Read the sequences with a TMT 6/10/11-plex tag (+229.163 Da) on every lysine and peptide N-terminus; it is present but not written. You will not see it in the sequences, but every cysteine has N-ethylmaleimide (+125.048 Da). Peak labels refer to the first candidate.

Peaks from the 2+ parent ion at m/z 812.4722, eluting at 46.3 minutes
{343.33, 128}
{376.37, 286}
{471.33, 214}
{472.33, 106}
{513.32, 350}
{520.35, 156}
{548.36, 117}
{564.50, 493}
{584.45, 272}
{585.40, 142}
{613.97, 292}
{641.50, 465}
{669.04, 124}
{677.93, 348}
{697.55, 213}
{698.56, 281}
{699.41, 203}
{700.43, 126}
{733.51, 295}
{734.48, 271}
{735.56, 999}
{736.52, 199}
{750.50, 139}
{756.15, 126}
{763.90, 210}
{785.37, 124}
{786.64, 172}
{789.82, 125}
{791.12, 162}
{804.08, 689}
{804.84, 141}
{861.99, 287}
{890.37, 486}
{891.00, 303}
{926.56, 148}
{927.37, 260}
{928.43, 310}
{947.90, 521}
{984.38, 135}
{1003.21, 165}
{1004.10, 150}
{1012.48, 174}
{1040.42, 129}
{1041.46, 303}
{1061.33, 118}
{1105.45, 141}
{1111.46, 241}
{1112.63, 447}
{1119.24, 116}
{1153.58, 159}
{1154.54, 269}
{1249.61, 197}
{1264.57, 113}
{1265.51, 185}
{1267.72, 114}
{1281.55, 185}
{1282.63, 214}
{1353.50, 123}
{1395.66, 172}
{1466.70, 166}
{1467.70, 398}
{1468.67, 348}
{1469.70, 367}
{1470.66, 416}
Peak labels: 376.37: y1 | 513.32: y2 | 927.37: y5 | 1040.42: y6 | 1153.58: y7 | 1281.55: y8 | 641.50: y8 2+ | 343.33: b1 | 471.33: b2 | 584.45: b3 | 697.55: b4 | 1111.46: b7
Leading candidate: LQLLCGEHK (99%)
Chemical formula: C67[13C]8H124N16[15N]2O19S | Precursor mass error: +4.8 ppm | Share of listed intensity explained: 18% | Backbone bonds with an ion: 6 of 8 | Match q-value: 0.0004 | Source protein: Metaxin-1 (Mtx1, P47802) | Location: 151-159 | Organism: Mus musculus | Neutral mass: 1622.930 Da

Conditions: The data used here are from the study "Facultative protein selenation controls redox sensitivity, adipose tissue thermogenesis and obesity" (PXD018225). Sample from Mus musculus. Digestion was done with trypsin. Spectra were recorded on LTQ Orbitrap Velos using CID fragmentation. The fragment scans are low resolution (about ±0.5 m/z).